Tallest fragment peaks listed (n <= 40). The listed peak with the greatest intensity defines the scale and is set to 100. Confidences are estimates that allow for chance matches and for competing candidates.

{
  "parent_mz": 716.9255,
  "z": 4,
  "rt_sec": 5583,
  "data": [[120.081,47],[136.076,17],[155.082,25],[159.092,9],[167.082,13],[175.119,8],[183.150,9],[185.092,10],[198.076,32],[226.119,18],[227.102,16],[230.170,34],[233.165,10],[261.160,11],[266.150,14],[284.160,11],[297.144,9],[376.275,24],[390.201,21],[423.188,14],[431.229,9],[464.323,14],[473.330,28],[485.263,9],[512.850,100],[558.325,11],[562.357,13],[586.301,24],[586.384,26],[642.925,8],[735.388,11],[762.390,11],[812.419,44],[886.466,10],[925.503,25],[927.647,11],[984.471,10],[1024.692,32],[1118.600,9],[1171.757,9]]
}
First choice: [+229.1629]-C[+57.0215]PVPEIPGAPSVFIFPPK[+229.1629]PK[+229.1629] (prob. 90%)
Mods: a TMT 6/10/11-plex tag on the N-terminus, carbamidomethylation on C1, a TMT 6/10/11-plex tag on K18 and a TMT 6/10/11-plex tag on K20 | Formula: C129[13C]12H221N26[15N]3O31S | Theoretical neutral mass: 2863.6643 Da | Error: +3.0 ppm | Bond coverage: 9 of 19 | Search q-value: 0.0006 | Residues whose order the peaks leave open: P2-E5, P7-F13, P17-K18
Explained peaks: 120.081 Imm-F; 155.082 internal PG; 167.082 internal PS-H2O; 185.092 internal PS; 226.119 internal PGA; 227.102 internal PE; 230.170 intact tag; 233.165 internal FI-CO; 261.160 internal FI; 266.150 internal PSV-H2O; 284.160 internal PSV; 376.275 y1; 390.201 b1; 431.229 internal PSVF; 464.323 y4++; 473.330 y2; 512.850 y5++; 558.325 a3; 586.384 y6++; 642.925 y7++; 812.419 b5; 925.503 b6; 927.647 y4; 1024.692 y5; 1171.757 y6

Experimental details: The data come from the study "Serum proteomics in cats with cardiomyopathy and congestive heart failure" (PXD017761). The origin of the sample is Felis catus. Sample details: material: serum. Protein cleavage by trypsin. MS/MS acquired on Q Exactive.